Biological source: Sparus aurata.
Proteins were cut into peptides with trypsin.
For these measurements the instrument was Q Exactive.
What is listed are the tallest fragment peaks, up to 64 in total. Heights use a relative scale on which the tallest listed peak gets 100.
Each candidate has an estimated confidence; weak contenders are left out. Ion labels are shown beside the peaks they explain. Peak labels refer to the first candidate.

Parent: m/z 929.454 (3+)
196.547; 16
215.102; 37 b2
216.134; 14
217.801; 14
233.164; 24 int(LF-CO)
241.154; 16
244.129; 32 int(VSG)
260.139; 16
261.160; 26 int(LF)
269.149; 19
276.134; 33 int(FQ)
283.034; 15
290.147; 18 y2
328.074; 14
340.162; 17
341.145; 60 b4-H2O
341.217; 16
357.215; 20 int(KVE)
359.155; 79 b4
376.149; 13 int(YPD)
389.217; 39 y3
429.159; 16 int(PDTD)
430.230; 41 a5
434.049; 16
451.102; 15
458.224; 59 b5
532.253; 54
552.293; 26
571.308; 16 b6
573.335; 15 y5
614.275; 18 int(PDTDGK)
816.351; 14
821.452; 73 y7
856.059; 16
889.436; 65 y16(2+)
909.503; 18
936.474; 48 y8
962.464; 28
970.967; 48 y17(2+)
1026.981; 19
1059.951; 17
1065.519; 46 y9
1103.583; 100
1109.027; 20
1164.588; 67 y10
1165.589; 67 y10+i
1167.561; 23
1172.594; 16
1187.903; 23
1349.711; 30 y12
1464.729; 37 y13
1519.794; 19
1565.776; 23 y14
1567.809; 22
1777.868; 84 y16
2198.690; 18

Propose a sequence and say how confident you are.
  DVSGVLFQYPDTDGKVEDFTALVDR (near certain)

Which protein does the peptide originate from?
Glycine cleavage system P protein (GLDC, A0A671UIU6), residues 271 to 295.

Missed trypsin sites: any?
Number missed: 1, directly after K15.

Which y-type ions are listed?
y2, y3, y5, y7, y8, y9, y10, y12, y13, y14, y16 and y17.

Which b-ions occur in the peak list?
b2, b4, b5 and b6.